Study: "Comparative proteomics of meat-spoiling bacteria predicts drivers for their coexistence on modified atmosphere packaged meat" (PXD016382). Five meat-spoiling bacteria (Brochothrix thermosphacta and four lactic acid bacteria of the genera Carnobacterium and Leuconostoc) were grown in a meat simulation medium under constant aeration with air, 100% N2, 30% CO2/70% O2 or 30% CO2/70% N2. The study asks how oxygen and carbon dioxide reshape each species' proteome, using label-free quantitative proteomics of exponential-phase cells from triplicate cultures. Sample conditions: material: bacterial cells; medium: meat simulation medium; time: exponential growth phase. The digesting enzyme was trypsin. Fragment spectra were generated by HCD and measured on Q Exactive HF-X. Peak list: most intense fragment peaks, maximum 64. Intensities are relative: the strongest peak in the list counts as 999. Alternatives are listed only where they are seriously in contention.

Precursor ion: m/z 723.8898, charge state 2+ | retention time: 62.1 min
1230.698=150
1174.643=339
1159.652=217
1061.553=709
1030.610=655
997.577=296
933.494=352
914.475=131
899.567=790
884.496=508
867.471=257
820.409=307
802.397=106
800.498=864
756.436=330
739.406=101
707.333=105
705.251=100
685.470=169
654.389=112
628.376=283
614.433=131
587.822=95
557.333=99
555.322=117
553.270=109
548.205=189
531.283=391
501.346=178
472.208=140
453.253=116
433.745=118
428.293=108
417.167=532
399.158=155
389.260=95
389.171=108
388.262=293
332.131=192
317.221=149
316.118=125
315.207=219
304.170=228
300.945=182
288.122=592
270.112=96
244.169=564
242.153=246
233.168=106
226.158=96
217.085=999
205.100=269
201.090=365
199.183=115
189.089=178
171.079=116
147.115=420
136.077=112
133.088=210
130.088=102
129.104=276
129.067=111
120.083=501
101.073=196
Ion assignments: y1+ (147.115), y3+ (317.221), y4+ (388.262), y5+ (501.346), y6+ (614.433), y7+ (685.470), y8+ (800.498), y9+ (899.567), y10+ (1030.610), y11+ (1159.652), y12+ (1230.698), b2+ (217.085), b3+ (288.122), b4+ (417.167), b5+ (548.205), y1-H2O+ (129.104), y1-NH3+ (130.088), b3-H2O+ (270.112), b4-H2O+ (399.158), a2+ (189.089), a4+ (389.171), internal AE (201.090), internal AAV (242.153), internal DAE (316.118), internal AEM (332.131)
Best hit: TDAEMVDALIAAVK
Match confidence: high
Modifications: none | Calculated mass: 1445.7436 Da | Intensity explained: 49% | Protein: Aldehyde-alcohol dehydrogenase (adhE, A0AB35G039) | Residues: 828-841 | Organism: Leuconostoc gelidum | Specificity: one end was not made by the enzyme | Order not fixed by the main ion series: T1-D2, A12-V13